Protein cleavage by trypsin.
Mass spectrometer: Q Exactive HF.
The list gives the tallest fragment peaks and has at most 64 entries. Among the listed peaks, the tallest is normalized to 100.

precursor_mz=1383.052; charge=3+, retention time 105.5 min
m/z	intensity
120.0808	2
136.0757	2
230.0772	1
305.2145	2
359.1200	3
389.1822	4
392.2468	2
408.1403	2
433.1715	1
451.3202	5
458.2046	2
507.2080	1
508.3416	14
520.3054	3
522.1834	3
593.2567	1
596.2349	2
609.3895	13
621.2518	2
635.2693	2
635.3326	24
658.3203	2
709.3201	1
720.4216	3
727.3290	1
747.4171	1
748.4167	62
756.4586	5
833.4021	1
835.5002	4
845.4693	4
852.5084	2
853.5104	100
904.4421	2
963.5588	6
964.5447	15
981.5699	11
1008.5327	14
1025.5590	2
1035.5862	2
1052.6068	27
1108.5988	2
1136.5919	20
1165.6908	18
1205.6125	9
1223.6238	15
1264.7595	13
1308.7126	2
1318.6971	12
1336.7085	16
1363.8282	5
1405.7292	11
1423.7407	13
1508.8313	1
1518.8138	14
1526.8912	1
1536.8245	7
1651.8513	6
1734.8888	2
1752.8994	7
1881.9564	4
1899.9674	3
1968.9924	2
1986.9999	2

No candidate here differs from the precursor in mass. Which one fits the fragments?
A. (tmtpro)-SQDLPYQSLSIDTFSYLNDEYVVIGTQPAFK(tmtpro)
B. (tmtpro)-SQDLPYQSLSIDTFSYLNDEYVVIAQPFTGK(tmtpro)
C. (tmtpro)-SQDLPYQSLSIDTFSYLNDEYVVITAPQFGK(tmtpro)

(B)
The b and y ions that match come to 21 for A, 26 for B and 22 for C.

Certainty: 0.99
Fragment assignments: Imm-F 120.0808, Imm-Y 136.0757, int. ND 230.0772, tag ion 305.2145, int. NDE 359.1200, int. PYQ 389.1822, b1 392.2468, int. DEY 408.1403, y1 451.3202, int. DEYV 507.2080, y2 508.3416, b2 520.3054, int. NDEY 522.1834, y3 609.3895, b3 635.3326, a4 720.4216, b4 748.4167, y4 756.4586, y5-H2O 835.5002, b5 845.4693, y5 853.5104, y6-H2O 963.5588, y6-NH3 964.5447, y6 981.5699, b6 1008.5327, y7-NH3 1035.5862, y7 1052.6068, a7 1108.5988, b7 1136.5919, y8 1165.6908, b8-H2O 1205.6125, b8 1223.6238, y9 1264.7595, a9 1308.7126, b9-H2O 1318.6971, b9 1336.7085, y10 1363.8282, b10-H2O 1405.7292, b10 1423.7407, a11 1508.8313, b11-H2O 1518.8138, y11 1526.8912, b11 1536.8245, b12 1651.8513, b13-H2O 1734.8888, b13 1752.8994, b14-H2O 1881.9564, b14 1899.9674, b15-H2O 1968.9924, b15 1986.9999